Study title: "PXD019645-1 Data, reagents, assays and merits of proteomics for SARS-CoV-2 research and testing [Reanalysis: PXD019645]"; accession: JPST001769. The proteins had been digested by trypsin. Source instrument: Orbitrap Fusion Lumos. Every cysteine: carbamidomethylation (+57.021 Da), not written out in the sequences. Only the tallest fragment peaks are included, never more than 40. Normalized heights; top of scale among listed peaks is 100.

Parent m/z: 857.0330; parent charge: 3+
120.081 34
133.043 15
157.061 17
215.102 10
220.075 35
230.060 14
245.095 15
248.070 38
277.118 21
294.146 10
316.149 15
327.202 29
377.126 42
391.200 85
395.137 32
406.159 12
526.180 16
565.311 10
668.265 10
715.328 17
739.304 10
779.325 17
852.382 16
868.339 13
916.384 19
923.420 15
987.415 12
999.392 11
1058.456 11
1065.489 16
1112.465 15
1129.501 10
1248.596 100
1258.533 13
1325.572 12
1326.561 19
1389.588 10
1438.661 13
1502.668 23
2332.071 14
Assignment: CSFEETVDVLMEAAAHGESDPM(ox)K (99%)
PTMs: oxidation on M22
Chemical formula: C106H165N27O41S3
Calculated mass: 2568.0818 Da
Precursor error: -1.8 ppm
Matched intensity: 74%
Bond coverage: 12 of 22
Order not shown by the fragments: C1-S2, E4-V9, G17-D20, M22-K23
Peaks accounted for: 120.081 imm F, 133.043 a1, 215.102 VD internal, 220.075 a2, 230.060 b2-H2O, 245.095 PM(ox) internal, 248.070 b2, 277.118 y2-NH3, 294.146 y2, 316.149 TVD internal, 327.202 y3-CH4SO, 377.126 b3-H2O, 391.200 y3, 395.137 b3, 406.159 FEE internal, 715.328 y7-CH4SO, 779.325 y7, 852.382 y8-CH4SO, 916.384 y8, 923.420 y9-CH4SO, 987.415 y9, 1058.456 y10, 1065.489 y11-CH4SO, 1112.465 y11-NH3, 1129.501 y11, 1258.533 y12, 1325.572 y13-CH4SO, 1389.588 y13, 1438.661 y14-CH4SO, 1502.668 y14